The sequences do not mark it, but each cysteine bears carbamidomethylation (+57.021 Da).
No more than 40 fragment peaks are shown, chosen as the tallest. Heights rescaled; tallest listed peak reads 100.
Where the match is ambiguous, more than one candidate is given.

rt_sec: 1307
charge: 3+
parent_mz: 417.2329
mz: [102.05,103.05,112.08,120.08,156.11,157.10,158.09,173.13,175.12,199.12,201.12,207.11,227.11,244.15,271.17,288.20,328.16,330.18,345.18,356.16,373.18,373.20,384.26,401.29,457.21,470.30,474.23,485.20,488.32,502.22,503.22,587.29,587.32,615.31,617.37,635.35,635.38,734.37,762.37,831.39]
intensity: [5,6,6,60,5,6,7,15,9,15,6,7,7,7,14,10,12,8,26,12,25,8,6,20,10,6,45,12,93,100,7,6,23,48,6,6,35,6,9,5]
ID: RSEELFSLLR - very high
Elemental formula: C55H92N16O17; Calculated monoisotopic mass: 1248.6826 Da; Error: -4.6 ppm; Bond coverage: 8 of 9; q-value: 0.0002; Measured neutral mass: 1248.677 Da; Stretches of unproven order: R1-S2
Ion assignments:
ion	m/z
y1	175.12
y2	288.20
y3	401.29
y4	488.32
y5	635.38
b2	244.15
b3	373.18
b4	502.22
b5	615.31
b6	762.37
y1-NH3	158.09
y2-NH3	271.17
y3-NH3	384.26
y4-H2O	470.30
y5-H2O	617.37
b2-NH3	227.11
b3-NH3	356.16
b4-NH3	485.20
b7-H2O	831.39
a3	345.18
a4	474.23
a5	587.32
int(SL-CO)	173.13
int(SL)	201.12
imm E	102.05
imm R-NH3	112.08
imm F	120.08
b4 isotope	503.22

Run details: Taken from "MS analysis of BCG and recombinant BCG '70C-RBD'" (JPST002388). The study checks expression of a recombinant fusion protein (MPB70 C-terminal region with the SARS-CoV-2 spike receptor-binding domain) in Mycobacterium bovis BCG. Culture filtrate and cell lysate of parental BCG and recombinant BCG 70C-RBD were separated by SDS-PAGE, and bands near 40 and 60 kDa were analysed by LC-MS/MS. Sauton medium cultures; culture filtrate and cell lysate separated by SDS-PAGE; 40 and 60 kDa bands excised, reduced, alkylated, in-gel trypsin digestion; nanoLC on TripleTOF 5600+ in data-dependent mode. The sample: organism: Mycobacterium bovis BCG; medium: Sauton medium; extract: SDS-PAGE gel band, in-gel trypsin digest. The enzyme used for digestion was trypsin. Recorded on TripleTOF 5600.